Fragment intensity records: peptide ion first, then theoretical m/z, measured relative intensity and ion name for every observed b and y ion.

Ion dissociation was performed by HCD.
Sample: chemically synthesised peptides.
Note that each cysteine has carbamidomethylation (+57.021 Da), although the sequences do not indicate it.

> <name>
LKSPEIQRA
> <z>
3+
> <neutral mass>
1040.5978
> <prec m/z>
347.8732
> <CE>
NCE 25
#M/Z	int	Annotation
187.611	0.015	y3++
213.639	0.009	b4++
242.186	0.093	b2+
244.153	0.058	y4++
246.156	0.085	y2+
278.160	0.089	b5++
329.218	0.085	b3+
357.201	0.226	y6++
374.215	1.000	y3+
400.717	0.044	y7++
426.271	0.037	b4+
464.764	0.290	y8++
487.299	0.666	y4+
555.314	0.271	b5+
616.341	0.081	y5+
713.394	0.142	y6+
800.426	0.073	y7+

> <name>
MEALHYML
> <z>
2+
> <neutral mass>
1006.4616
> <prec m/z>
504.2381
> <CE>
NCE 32
#M/Z	int	Annotation
132.102	0.694	y1+
261.090	0.902	b2+
263.142	0.254	y2+
291.639	0.264	b5++
332.127	0.284	b3+
373.171	0.232	b6++
563.265	0.861	y4+
582.270	1.000	b5+
676.349	0.095	y5+
745.334	0.839	b6+
747.386	0.484	y6+
876.428	0.592	y7+

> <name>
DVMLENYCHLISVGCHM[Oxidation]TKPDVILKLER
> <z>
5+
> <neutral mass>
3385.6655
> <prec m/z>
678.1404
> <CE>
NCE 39
#M/Z	int	Annotation
175.119	0.611	y1+
215.103	1.000	b2+
273.174	0.048	y4++
304.162	0.091	y2+
329.716	0.054	y5++
346.143	0.214	b3+
386.258	0.051	y6++
417.246	0.403	y3+
435.792	0.090	y7++
541.832	0.178	y9++
545.341	0.653	y4+
605.880	0.057	y10++
658.425	0.833	y5+
729.921	0.040	y12++
771.509	0.286	y6+
798.451	0.050	y13++
801.364	0.076	b20+++
870.577	0.244	y7+
906.977	0.063	y15++
985.604	0.073	y8+
1000.027	0.089	y17++
1056.569	0.039	y18++
1082.657	0.791	y9+
1210.752	0.079	y10+
1311.799	0.119	y11+

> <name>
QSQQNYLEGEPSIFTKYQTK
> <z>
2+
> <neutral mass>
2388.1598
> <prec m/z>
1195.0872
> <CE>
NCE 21
#M/Z	int	Annotation
376.219	0.141	y3+
539.282	0.231	y4+
749.321	0.153	b6+
862.405	0.148	b7+
915.493	0.225	y7+
991.448	0.214	b8+
1023.513	0.124	y17++
1071.510	0.196	b18++
1177.512	0.829	b10+
1212.662	1.000	y10+
1398.726	0.428	y12+
1527.769	0.229	y13+
1640.853	0.136	y14+

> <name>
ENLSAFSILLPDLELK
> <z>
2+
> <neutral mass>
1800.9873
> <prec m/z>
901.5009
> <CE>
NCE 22
#M/Z	int	Annotation
244.093	0.053	b2+
389.239	0.071	y3+
515.246	0.076	b5+
662.314	0.100	b6+
714.403	1.000	y6+
827.487	0.364	y7+
862.430	0.278	b8+
940.571	0.676	y8+
975.515	0.221	b9+
1053.655	0.113	y9+
1088.599	0.239	b10+
1140.688	0.296	y10+
1287.756	0.104	y11+

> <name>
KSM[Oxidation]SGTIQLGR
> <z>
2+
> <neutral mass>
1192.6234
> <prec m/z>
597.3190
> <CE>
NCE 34
#M/Z	int	Annotation
175.119	0.515	y1+
216.134	0.224	b2+
232.140	0.199	y2+
345.224	0.213	y3+
363.170	0.043	b3+
450.202	0.043	b4+
473.283	0.297	y4+
533.271	0.066	y10++
586.367	0.316	y5+
687.415	0.185	y6+
721.355	0.063	b7+
744.436	0.647	y7+
831.468	1.000	y8+
849.413	0.104	b8+
978.504	0.241	y9+
1065.536	0.542	y10+

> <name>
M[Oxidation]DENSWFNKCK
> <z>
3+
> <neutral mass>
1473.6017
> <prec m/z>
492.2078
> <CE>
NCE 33
#M/Z	int	Annotation
147.113	0.767	y1+
154.075	0.023	y2++
218.123	0.026	y3++
263.070	0.179	b2+
275.144	0.102	y4++
307.143	0.742	y2+
348.679	0.409	y5++
392.112	0.076	b3+
435.238	0.335	y3+
441.718	0.144	y6++
485.234	0.254	y7++
506.155	0.037	b4+
542.256	0.377	y8++
549.281	0.836	y4+
593.187	0.120	b5+
606.777	0.235	y9++
664.290	0.351	y10++
696.350	1.000	y5+
882.429	0.152	y6+
969.461	0.112	y7+
1083.504	0.038	y8+

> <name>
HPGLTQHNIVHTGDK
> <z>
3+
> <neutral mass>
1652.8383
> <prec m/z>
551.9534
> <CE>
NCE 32
#M/Z	int	Annotation
147.113	0.130	y1+
235.119	0.625	b2+
262.140	0.063	y2+
317.669	0.024	b6++
319.161	0.138	y3+
386.198	0.137	b7++
405.224	0.023	b4+
420.209	0.354	y4+
442.235	0.020	y8++
443.220	0.349	b8++
499.762	0.108	b9++
506.272	0.332	b5+
510.765	0.156	y9++
549.296	0.061	b10++
557.268	0.354	y5+
625.318	0.080	y11++
634.331	0.289	b6+
656.336	0.391	y6+
681.860	0.056	y12++
710.371	0.364	y13++
754.374	0.058	b14++
758.897	1.000	y14++
769.420	0.248	y7+
771.390	0.039	b7+
883.463	0.356	y8+
885.433	0.018	b8+
998.517	0.014	b9+
1020.522	0.131	y9+
1097.585	0.097	b10+
1148.581	0.019	y10+
1249.628	0.017	y11+

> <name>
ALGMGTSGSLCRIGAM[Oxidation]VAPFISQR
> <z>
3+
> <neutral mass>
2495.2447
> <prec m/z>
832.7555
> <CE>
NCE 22
#M/Z	int	Annotation
175.119	0.025	y1+
185.128	0.192	b2+
242.150	0.456	b3+
303.178	0.018	y2+
373.190	0.157	b4+
374.211	0.123	y6++
390.210	0.076	y3+
409.730	0.039	y7++
430.212	0.103	b5+
531.260	0.126	b6+
532.781	0.050	y9++
568.300	0.042	y10++
596.284	0.056	b12++
596.811	0.042	y11++
618.292	0.106	b7+
650.362	0.025	y5+
652.826	0.118	b13++
653.353	0.081	y12++
675.313	0.027	b8+
681.337	0.046	b14++
716.855	0.108	b15++
731.403	0.111	y13++
747.415	1.000	y6+
762.345	0.040	b9+
790.373	0.208	b16++
811.419	0.462	y14++
818.452	0.396	y7+
839.907	0.323	b17++
867.961	0.243	y15++
875.426	0.583	b18++
875.429	0.583	b10+
911.477	0.227	y16++
917.520	0.131	y8+
939.987	0.691	y17++
983.503	0.705	y18++
997.486	0.023	b20++
1034.027	0.311	y19++
1054.028	0.092	b21++
1062.538	0.967	y20++
1064.556	0.119	y9+
1128.058	0.136	y21++
1135.593	0.038	y10+
1156.569	0.367	y22++
1192.614	0.105	y11+
1304.645	0.057	b13+
1432.703	0.025	b15+

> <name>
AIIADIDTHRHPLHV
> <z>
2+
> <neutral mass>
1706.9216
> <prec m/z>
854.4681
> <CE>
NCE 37
#M/Z	int	Annotation
185.128	0.787	b2+
255.145	1.000	y2+
298.213	0.296	b3+
368.229	0.091	y3+
465.282	0.253	y4+
484.277	0.102	b5+
612.833	0.103	y10++
622.331	0.107	b11++
705.865	0.076	y12++
758.442	0.106	y6+
895.501	0.140	y7+
996.549	0.302	y8+
1106.595	0.175	b10+
1111.576	0.280	y9+
1224.660	0.169	y10+
1243.654	0.128	b11+
1339.687	0.076	y11+
1410.724	0.107	y12+